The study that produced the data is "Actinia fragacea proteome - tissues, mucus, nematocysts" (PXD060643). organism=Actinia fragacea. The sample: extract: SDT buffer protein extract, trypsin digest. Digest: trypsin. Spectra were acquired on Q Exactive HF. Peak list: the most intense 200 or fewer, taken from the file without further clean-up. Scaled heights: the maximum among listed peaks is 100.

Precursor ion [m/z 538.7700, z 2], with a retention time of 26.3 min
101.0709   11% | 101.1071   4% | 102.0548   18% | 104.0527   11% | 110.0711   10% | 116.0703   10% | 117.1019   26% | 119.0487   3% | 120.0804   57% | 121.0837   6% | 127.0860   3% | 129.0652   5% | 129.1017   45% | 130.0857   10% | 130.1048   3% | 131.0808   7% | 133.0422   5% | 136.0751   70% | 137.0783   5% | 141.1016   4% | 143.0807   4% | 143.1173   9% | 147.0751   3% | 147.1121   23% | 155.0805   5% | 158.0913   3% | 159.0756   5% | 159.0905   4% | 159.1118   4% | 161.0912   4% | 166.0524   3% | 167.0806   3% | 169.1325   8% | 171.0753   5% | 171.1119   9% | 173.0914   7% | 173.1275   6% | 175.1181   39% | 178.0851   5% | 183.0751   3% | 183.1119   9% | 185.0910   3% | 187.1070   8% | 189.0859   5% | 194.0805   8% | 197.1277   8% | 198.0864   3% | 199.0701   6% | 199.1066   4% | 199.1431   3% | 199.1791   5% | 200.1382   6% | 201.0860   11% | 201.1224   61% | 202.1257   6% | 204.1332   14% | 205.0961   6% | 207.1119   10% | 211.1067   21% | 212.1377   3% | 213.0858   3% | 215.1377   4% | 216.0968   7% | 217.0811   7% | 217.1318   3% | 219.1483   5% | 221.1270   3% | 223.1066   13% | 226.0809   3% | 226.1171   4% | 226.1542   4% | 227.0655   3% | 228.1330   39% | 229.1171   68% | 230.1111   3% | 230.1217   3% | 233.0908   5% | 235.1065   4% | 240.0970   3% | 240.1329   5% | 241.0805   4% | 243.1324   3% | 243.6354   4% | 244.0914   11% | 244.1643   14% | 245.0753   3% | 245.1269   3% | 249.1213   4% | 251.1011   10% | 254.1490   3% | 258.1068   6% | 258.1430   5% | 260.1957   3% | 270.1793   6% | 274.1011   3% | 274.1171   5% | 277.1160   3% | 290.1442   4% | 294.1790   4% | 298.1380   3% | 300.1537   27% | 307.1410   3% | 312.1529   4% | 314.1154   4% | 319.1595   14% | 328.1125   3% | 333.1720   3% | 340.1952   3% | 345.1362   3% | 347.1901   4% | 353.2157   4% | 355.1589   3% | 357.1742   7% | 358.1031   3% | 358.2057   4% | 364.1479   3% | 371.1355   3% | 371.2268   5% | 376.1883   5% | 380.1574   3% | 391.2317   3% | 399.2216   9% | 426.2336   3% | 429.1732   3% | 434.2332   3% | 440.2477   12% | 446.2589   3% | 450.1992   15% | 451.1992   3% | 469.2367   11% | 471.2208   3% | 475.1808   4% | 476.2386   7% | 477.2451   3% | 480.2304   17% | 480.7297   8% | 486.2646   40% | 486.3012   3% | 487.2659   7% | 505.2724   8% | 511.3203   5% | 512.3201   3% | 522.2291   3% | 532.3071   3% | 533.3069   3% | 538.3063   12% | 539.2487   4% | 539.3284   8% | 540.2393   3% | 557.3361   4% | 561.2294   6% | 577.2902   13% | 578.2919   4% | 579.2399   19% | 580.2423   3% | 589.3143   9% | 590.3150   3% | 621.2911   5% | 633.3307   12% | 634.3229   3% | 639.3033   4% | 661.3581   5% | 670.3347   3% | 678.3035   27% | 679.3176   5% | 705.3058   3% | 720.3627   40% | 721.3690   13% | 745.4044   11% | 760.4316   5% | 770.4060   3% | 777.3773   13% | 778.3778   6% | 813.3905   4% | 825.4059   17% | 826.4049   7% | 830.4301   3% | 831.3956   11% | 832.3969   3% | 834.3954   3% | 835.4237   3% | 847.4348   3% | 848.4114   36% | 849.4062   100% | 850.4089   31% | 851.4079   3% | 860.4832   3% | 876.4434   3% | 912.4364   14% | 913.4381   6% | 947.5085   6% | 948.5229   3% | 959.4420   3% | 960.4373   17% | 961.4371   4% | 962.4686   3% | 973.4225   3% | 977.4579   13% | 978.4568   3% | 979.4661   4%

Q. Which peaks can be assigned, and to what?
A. 101.1071 is Imm-K, 102.0548 is Imm-E, 104.0527 is Imm-M, 129.1017 is y1-H2O, 130.0857 is y1-NH3, 130.1048 is y1-H2O 13C, 147.1121 is y1, 187.1070 is y2-NH3, 201.1224 is a2, 202.1257 is a2 13C, 204.1332 is y2, 211.1067 is b2-H2O, 229.1171 is b2, 230.1217 is b2 13C, 270.1793 is int(AVV), 300.1537 is b3, 319.1595 is y3, 371.2268 is a4, 399.2216 is b4, 450.1992 is y4, 451.1992 is y4 13C, 475.1808 is int(VEMD), 480.2304 is y9-H2O^2+, 480.7297 is y9-H2O^2+ 13C, 561.2294 is y5-H2O, 579.2399 is y5, 580.2423 is y5 13C, 678.3035 is y6, 777.3773 is y7, 778.3778 is y7 13C, 848.4114 is y8, 959.4420 is y9-H2O, 960.4373 is y9-NH3, 961.4371 is y9-NH3 13C, 977.4579 is y9, 978.4568 is y9 13C, 979.4661 is y9 13C2

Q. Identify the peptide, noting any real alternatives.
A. VEAVVEMDGK, confident

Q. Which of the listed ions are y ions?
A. y1, y2, y3, y4, y5, y6, y7, y8 and y9.